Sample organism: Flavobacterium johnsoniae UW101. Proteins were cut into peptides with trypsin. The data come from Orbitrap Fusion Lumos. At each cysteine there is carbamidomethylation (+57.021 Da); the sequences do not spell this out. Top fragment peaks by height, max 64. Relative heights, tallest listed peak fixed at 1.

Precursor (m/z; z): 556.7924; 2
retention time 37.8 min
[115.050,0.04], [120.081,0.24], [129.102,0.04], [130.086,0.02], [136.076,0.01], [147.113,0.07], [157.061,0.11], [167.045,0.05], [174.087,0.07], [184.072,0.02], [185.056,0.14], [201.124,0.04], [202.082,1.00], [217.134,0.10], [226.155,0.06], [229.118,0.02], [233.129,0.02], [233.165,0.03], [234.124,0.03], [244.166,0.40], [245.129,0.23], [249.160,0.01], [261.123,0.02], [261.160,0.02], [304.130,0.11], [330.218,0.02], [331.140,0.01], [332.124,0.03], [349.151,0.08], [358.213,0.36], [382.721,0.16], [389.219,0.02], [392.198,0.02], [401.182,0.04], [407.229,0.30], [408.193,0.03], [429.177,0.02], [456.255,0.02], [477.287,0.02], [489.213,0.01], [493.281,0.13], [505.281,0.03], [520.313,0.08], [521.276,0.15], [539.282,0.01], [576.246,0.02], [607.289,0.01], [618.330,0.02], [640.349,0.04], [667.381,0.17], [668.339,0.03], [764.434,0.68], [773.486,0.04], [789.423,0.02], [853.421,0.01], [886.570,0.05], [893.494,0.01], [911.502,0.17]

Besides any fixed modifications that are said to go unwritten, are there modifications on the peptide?
No.

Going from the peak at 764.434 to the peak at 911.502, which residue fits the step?
The gap amounts to 147.068; the matching residue is phenylalanine (F) at residue mass 147.068.

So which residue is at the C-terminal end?
Lysine (K)

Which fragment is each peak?
202.08 [b2]; 764.43 [y6]; 244.17 [y2]; 358.21 [internal PFI]; 407.23 [y3]; 120.08 [F immonium]; 245.13 [internal FP]; 667.38 [y5]; 911.50 [y7]; 382.72 [y6(2+)]; 521.28 [internal PFIY]; 185.06 [b2-NH3]; 217.13 [internal FP-CO]; 520.31 [y4]; 349.15 [b3]; 147.11 [y1]; 174.09 [a2]; 226.16 [y2-H2O]; 129.10 [y1-H2O]; 233.17 [internal FI-CO]; 332.12 [b3-NH3]; 505.28 [internal FPFI]; 392.20 [internal FPF]; 576.25 [b5-NH3]; 429.18 [b4-NH3]; 456.26 [y7(2+)]; 261.12 [internal YP]; 130.09 [y1-NH3]; 618.33 [internal PFIYP]; 389.22 [y3-H2O]; 261.16 [internal FI]; 184.07 [b2-H2O]; 233.13 [internal YP-CO]; 136.08 [Y immonium]; 331.14 [b3-H2O]

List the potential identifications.
SNFPFIYPK
Certainty: 0.99

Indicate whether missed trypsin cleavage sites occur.
No missed cleavages.

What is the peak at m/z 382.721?
The ion y6(2+) accounts for m/z 382.721: the last 6 residues (PFIYPK), charge 2+.

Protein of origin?
PKD domain containing protein (Fjoh_0603, A5FMD3), residues 604 to 612.

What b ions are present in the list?
b2 and b3.